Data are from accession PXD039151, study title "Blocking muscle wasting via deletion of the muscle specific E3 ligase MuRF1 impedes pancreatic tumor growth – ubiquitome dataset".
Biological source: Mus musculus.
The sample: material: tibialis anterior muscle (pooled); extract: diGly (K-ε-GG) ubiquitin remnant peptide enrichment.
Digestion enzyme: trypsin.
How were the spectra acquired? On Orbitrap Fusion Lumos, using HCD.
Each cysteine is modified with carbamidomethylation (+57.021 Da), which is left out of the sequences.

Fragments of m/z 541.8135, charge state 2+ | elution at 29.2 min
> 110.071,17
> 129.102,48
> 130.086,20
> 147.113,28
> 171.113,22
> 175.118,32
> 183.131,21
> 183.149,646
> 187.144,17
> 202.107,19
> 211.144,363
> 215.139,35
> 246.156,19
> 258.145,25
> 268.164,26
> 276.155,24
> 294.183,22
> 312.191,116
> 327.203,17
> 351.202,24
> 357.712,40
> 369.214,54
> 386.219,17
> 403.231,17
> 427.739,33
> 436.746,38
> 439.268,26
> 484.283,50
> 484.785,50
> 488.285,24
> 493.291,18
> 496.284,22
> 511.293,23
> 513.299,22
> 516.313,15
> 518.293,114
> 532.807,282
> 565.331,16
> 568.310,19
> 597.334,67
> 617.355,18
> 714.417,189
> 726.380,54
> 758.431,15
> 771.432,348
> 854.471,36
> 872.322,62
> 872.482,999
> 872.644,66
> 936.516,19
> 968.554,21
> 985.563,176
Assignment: IPKEPK(+114.04)EK
Assignment confidence: low
Also possible: PIKEPK(+114.04)EK [low]
Precursor neutral mass: 1081.612 Da
Fragment annotation (best match): 129.102 y1-H2O | 130.086 y1-NH3 | 147.113 y1 | 183.149 a2 | 211.144 b2 | 258.145 y2-H2O | 276.155 y2 | 427.739 y6-H2O 2+ | 436.746 y6 2+ | 518.293 y3 | 532.807 p-H2O 2+ | 565.331 b5 | 597.334 y4-H2O | 726.380 y5-H2O | 854.471 y6-H2O | 872.482 y6 | 936.516 b7